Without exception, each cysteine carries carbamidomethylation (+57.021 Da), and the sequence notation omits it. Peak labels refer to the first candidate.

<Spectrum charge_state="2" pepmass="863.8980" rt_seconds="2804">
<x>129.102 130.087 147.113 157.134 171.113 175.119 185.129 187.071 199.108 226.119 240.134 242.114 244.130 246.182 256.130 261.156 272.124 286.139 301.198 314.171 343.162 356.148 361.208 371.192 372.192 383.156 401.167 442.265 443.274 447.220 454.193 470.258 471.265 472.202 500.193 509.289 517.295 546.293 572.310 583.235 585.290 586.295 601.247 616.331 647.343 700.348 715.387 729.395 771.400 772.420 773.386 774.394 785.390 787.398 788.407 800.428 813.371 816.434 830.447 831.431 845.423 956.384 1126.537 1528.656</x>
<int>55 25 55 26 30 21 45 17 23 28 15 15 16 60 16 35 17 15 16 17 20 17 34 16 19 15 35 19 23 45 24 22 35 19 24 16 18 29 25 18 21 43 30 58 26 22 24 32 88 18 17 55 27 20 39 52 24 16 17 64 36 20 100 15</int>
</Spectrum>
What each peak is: y1 (147.113), y2 (261.156), y4 (447.220), y5 (546.293), y7 (771.400), y10 (1126.537), y15^2 (813.371), b2 (199.108), b3 (256.130), b4 (343.162), b5 (472.202), b6 (601.247), b9 (956.384), y1-H2O (129.102), y1-NH3 (130.087), y2-NH3 (244.130), y3-H2O (372.192), b5-H2O (454.193), b6-H2O (583.235), a2 (171.113), internal PGS (242.114), internal VGE (286.139), internal EEP (356.148)
Best match: TPGSEEPEEPQVGENK [0.99]
PTMs: none
Calculated monoisotopic mass: 1725.7693 Da
Mass error: +7.0 ppm
Matched intensity: 39%
Cleavages seen: 11 of 15
From protein: PEST proteolytic signal-containing nuclear protein (CELE_Y69A2AR.28, Q95XH0)
Species: Caenorhabditis elegans
Neutral mass: 1725.781 Da
Stretches of unproven order: P7-E9, P10-Q11, G13-E14

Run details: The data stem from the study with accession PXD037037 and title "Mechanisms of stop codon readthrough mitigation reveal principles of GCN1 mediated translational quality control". The study covers Caenorhabditis elegans and Homo sapiens. Enzyme: trypsin. Spectra were recorded on Q Exactive HF using HCD fragmentation.